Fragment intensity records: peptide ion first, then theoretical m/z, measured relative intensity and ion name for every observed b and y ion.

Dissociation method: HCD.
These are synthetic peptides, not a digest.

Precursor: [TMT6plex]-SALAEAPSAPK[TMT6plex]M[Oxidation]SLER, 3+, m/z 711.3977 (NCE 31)
175.119 428 y(1)
317.202 143 b(1)
388.239 143 b(2)
501.323 285 b(3)
553.315 285 y(7)^2
572.361 285 b(4)
680.876 428 y(10)^2
701.403 999 b(5)
716.395 428 y(11)^2
772.440 856 b(6)
816.435 143 y(13)^2
908.495 143 y(15)^2
956.525 714 b(8)
979.537 285 b(15)^2
1027.562 143 b(9)
1105.624 143 y(7)

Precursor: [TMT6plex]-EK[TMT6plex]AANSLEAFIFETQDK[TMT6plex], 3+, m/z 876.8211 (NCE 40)
358.739 30 b(2)^2
359.213 30 b(1)
376.276 410 y(1)
394.258 50 b(3)^2
429.776 70 b(4)^2
486.798 270 b(5)^2
491.303 150 y(2)
530.314 549 b(6)^2
586.856 340 b(7)^2
619.361 100 y(3)
651.377 999 b(8)^2
686.895 519 b(9)^2
716.471 40 b(2)
720.409 170 y(4)
760.430 70 b(10)^2
787.508 30 b(3)
849.452 90 y(5)
858.545 30 b(4)
972.588 40 b(5)
996.520 110 y(6)
1059.620 40 b(6)
1109.604 30 y(7)
1172.704 20 b(7)
1256.672 10 y(8)
1301.747 30 b(8)
1372.784 30 b(9)
1519.852 10 b(10)

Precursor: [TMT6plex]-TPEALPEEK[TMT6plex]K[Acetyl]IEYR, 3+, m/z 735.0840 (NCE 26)
175.119 170 y(1)
331.218 999 b(1)
338.182 889 y(2)
467.225 40 y(3)
554.340 240 y(6)^2
557.313 130 b(3)
580.309 30 y(4)
618.861 260 y(7)^2
628.350 170 b(4)
727.419 120 b(9)^2
731.909 400 y(9)^2
741.434 240 b(5)
750.414 30 y(5)
788.451 40 y(10)^2
812.472 80 b(10)^2
823.969 150 y(11)^2
869.014 110 b(11)^2
933.535 619 b(12)^2
937.017 849 y(13)^2
1015.067 100 b(13)^2
1462.810 40 y(9)